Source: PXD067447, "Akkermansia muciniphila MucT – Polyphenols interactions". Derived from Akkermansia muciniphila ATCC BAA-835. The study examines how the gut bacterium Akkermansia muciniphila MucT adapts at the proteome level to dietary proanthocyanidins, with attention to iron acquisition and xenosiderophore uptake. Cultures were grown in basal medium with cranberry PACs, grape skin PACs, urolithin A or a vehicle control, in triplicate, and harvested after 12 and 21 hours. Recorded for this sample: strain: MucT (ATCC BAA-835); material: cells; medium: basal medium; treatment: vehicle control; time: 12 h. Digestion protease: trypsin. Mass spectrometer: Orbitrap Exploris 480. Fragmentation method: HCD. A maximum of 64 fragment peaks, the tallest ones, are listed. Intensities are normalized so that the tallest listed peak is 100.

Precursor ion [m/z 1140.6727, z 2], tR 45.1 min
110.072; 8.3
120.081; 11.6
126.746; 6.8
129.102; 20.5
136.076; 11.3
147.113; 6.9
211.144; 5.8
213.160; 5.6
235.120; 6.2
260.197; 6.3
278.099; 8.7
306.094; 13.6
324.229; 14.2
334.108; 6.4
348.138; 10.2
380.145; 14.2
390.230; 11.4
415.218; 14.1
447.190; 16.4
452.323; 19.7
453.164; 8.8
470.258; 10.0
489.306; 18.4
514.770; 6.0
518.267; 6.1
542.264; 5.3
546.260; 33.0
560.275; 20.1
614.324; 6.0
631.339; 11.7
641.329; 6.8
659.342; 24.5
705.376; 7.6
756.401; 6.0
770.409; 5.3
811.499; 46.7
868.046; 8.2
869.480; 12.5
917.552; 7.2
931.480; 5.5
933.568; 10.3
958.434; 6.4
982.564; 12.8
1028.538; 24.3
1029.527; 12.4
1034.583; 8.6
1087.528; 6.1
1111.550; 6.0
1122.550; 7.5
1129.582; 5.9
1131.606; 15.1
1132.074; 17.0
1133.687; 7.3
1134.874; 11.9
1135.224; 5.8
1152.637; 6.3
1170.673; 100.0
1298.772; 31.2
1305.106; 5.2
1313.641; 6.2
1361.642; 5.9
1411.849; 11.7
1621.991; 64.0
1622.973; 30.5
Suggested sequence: LVSDMLPLLKPGVLVTDVGSVK
Match confidence: 0.99
Modified residues: none; Molecular formula: C104H182N24O30S; Monoisotopic mass: 2279.3174 Da; Mass error: +5.9 ppm; Explained intensity: 59%; Cleavages seen: 12 of 21; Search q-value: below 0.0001; Source protein: Prephenate dehydrogenase (Amuc_0337, B2UMX0); Organism: Akkermansia muciniphila; Observed mass: 2279.331 Da
Ions assigned: y1-H2O (129.10), y1 (147.11), internal LP (211.14), b2 (213.16), internal LPL (324.23), internal SDM (334.11), y4 (390.23), b4 (415.22), internal SDML (447.19), internal PLLK (452.32), y5 (489.31), a5 (518.27), b5 (546.26), b6-H2O (641.33), b6 (659.34), y7 (705.38), b7 (756.40), y16²⁺ (811.50), y17²⁺ (868.05), b8 (869.48), y18²⁺ (933.57), b9 (982.56), y20²⁺ (1034.58), y12 (1170.67), y13 (1298.77), y14 (1411.85), y16 (1621.99)